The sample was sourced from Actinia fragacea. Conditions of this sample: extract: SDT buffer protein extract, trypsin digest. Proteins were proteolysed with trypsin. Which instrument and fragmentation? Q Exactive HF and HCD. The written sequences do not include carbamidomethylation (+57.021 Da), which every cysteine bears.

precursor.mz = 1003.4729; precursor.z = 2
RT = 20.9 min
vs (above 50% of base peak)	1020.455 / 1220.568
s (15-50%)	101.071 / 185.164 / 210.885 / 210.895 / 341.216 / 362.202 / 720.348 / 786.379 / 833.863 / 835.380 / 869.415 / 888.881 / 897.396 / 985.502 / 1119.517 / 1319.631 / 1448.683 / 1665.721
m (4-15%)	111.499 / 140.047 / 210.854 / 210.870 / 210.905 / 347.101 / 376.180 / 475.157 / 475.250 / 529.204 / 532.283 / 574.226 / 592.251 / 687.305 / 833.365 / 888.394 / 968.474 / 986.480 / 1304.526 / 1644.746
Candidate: VIQGCEVTVGQDKDDGTGK (secure, 99%)
Modified residues: only the fixed ones; Calculated monoisotopic mass: 2004.9422 Da; Intensity explained: 78%; From protein: ES1 protein homolog, mitochondrial-like (LOC116292009, A0A6P8HR42)
Marked peaks: 1020.455 is y10, 1220.568 is y12, 1119.517 is y11, 888.881 is y17-NH3^2, 362.202 is y4, 101.071 is immonium Q, 1319.631 is y13, 185.164 is a2, 1665.721 is y16, 869.415 is b8-H2O, 1448.683 is y14, 897.396 is y17^2, 835.380 is y8, 341.216 is b3, 786.379 is b7, 720.348 is y7, 833.863 is y16^2 M+1, 687.305 is b6, 888.394 is y17-H2O^2, 968.474 is b9-H2O, 475.157 is internal QGCE, 1644.746 is b15, 986.480 is b9, 592.251 is y6, 833.365 is y16^2, 347.101 is internal GCE